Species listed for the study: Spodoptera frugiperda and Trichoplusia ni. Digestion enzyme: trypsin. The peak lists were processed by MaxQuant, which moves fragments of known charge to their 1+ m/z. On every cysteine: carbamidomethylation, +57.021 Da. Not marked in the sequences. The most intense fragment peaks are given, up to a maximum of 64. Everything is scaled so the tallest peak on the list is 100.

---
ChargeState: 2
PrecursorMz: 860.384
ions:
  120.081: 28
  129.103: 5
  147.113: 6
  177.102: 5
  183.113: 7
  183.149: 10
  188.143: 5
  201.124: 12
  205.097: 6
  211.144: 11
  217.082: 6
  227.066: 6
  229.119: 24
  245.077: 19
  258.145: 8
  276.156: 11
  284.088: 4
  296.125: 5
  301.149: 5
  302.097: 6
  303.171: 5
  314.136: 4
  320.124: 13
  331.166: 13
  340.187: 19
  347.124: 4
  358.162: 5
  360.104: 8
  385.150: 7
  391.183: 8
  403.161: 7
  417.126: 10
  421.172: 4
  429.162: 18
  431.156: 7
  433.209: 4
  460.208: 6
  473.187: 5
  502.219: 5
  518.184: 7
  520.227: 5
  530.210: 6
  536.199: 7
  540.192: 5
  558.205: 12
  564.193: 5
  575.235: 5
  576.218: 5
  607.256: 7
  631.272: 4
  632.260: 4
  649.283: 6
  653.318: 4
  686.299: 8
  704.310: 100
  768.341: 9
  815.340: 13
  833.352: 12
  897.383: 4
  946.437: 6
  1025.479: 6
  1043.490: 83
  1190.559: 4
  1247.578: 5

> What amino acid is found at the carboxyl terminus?
Lysine [K].

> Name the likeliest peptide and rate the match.
1. LDEDGFPLEPSEDEK, very high

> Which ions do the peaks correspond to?
147.113 (y1), 276.156 (y2), 391.183 (y3), 520.227 (y4), 607.256 (y5), 704.310 (y6), 833.352 (y7), 946.437 (y8), 1043.490 (y9), 1190.559 (y10), 1247.578 (y11), 229.119 (b2), 358.162 (b3), 473.187 (b4), 530.210 (b5), 129.103 (y1-H2O), 258.145 (y2-H2O), 502.219 (y4-H2O), 686.299 (y6-H2O), 815.340 (y7-H2O), 1025.479 (y9-H2O), 201.124 (a2), 177.102 (internal GF-CO), 183.149 (internal PL-CO), 205.097 (internal GF), 211.144 (internal PL), 217.082 (internal SE), 227.066 (internal DE-H2O), 245.077 (internal DE), 284.088 (internal EDG-H2O), 296.125 (internal EPS-H2O), 302.097 (internal EDG), 314.136 (internal EPS), 320.124 (internal DGF), 340.187 (internal PLE), 360.104 (internal DED), 417.126 (internal DEDG), 429.162 (internal PSED), 558.205 (internal PSEDE), 653.318 (internal PLEPSE), 120.081 (immonium F)

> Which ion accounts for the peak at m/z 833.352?
The ion y7 gives the peak at m/z 833.352; it corresponds to the last 7 residues (EPSEDEK), charge 1+.

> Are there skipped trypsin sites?
None present.

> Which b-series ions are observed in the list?
b2, b3, b4 and b5.